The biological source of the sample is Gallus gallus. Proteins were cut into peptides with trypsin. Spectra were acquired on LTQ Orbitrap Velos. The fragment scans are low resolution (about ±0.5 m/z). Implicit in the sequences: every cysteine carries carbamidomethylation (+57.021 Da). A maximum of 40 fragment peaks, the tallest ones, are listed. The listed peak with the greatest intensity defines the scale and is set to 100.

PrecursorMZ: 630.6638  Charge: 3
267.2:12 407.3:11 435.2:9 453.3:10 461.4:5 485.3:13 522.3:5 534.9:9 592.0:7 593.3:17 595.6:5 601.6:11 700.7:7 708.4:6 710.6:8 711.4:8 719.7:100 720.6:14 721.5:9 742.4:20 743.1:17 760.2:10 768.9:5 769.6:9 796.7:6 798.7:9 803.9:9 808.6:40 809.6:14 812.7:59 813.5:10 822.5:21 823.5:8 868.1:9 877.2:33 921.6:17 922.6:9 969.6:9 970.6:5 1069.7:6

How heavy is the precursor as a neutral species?
Neutral mass: 1888.970 Da; formula: (m/z − 1.00728) × 3.

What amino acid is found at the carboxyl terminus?
K = lysine.

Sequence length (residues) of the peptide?
The peptide has 17 residues.

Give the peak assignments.
y3 +LFK: 407.3
y5 +AD: 593.3
y7 +SK: 808.6
y8 +L: 921.6
y8 2+: 461.4
y9 2+ +F: 534.9
y10 2+ +N: 592.0
y13 2+ +PSA: 719.7
y14 2+ +V: 768.9
y15 2+ +S: 812.7
y16 2+ +E: 877.2
b2 +HE: 267.2
b4 +SV: 453.3
b7 +PSA: 708.4
b8 +N: 822.5
b9 +F: 969.6
b9 2+: 485.3
b14 2+: 742.4
y13-H2O 2+: 710.6
y14-H2O 2+: 760.2
y16-H2O 2+: 868.1
b4-H2O: 435.2
y7 M+1: 809.6
b8 M+1: 823.5
y8 M+1: 922.6
b9 M+1: 970.6

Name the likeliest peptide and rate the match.
HESVPSANFLSKADLFK, 99%